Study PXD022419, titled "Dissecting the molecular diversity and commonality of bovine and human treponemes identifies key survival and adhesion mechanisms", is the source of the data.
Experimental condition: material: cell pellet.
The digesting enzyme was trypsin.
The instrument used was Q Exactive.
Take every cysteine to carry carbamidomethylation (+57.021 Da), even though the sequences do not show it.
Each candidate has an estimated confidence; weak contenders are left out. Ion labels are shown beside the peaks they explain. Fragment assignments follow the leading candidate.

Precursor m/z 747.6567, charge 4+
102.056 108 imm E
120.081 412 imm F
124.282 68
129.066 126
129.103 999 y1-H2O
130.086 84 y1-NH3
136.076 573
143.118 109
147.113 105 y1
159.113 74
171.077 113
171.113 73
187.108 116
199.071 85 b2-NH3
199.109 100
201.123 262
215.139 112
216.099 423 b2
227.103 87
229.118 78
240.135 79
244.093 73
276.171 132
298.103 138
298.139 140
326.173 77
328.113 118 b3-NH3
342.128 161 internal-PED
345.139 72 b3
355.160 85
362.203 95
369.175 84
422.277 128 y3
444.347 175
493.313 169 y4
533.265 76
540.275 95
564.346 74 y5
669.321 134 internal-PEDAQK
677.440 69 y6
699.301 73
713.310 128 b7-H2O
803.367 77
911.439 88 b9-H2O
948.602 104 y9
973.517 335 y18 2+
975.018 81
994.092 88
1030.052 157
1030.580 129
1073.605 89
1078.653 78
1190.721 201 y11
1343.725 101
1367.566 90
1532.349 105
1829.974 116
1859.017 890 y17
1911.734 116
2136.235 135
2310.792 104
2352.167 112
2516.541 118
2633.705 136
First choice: TNEADISVVLSPEDAQKLESALLAAFKK (0.90)
PTMs: none
Elemental formula: C132H219N33O45
Calculated mass: 2986.5863 Da
Error: +3.8 ppm
Explained intensity: 49%
Backbone bonds with an ion: 11 of 27
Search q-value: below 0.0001
Observed mass: 2986.598 Da
Residues whose order the peaks leave open: T1-N2, A4-L10, P12-K17, L18-E19, S20-L22, F26-K27